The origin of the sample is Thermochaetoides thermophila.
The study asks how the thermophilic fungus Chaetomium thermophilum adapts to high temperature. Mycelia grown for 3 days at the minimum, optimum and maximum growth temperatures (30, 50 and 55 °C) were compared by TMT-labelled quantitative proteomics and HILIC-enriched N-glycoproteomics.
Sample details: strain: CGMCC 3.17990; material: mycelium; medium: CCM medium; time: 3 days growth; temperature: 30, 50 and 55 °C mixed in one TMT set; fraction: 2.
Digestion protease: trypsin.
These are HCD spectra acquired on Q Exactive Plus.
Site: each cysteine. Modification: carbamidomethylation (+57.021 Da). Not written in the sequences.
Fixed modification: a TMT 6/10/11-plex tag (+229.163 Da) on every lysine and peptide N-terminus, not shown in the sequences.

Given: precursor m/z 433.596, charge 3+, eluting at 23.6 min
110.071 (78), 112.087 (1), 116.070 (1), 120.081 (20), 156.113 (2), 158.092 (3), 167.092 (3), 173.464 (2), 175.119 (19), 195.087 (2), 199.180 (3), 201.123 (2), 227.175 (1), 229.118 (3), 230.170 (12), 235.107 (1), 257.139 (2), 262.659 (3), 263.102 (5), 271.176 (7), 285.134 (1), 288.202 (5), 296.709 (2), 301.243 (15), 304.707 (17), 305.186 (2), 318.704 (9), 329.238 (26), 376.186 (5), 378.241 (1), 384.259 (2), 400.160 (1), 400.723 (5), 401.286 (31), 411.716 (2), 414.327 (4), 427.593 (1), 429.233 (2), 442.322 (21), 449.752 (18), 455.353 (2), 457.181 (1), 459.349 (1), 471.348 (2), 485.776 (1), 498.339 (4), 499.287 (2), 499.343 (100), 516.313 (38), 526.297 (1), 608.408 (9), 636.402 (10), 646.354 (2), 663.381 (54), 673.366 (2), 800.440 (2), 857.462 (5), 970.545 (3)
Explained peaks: y1 +R 175.119 | y2 +I 288.202 | y3 +L 401.286 | y4 +D 516.313 | y5 +F 663.381 | y6 +H 800.440 | y6++ 400.723 | y7 +G 857.462 | y7++ 429.233 | y8 +I 970.545 | y8++ 485.776 | b1 +V 329.238 | b2 +I 442.322 | b3 +G 499.343 | b4 +H 636.402 | b4++ 318.704 | b6++ +FD 449.752 | y1-NH3 158.092 | y2-NH3 271.176 | y3-NH3 384.259 | y4-NH3 499.287 | y5-NH3 646.354 | a1 301.243 | a2 414.327 | a3 471.348 | a4 608.408 | precursor-H2O+++ 427.593 | internal GH-CO 167.092 | internal GH 195.087 | internal LI-CO 199.180 | internal DL-CO 201.123 | internal LI 227.175 | internal DL 229.118 | internal FD-CO 235.107 | internal HF-CO 257.139 | internal FD 263.102 | internal HF 285.134 | internal FDL 376.186 | internal HFD 400.160 | internal GHFD 457.181 | imm(H) 110.071 | imm(R-NH3) 112.087 | imm(F) 120.081 | intact tag 230.170
Plausible peptides: {"VIGHFDLIR": "firm, 99%"}
Modifications: only the fixed ones
Formula: C58[13C]4H100N15[15N]O14
Intensity explained: 93%
Source protein: Histidinol-phosphatase (CTHT_0038850, G0S3U1)
Order not shown by the fragments: none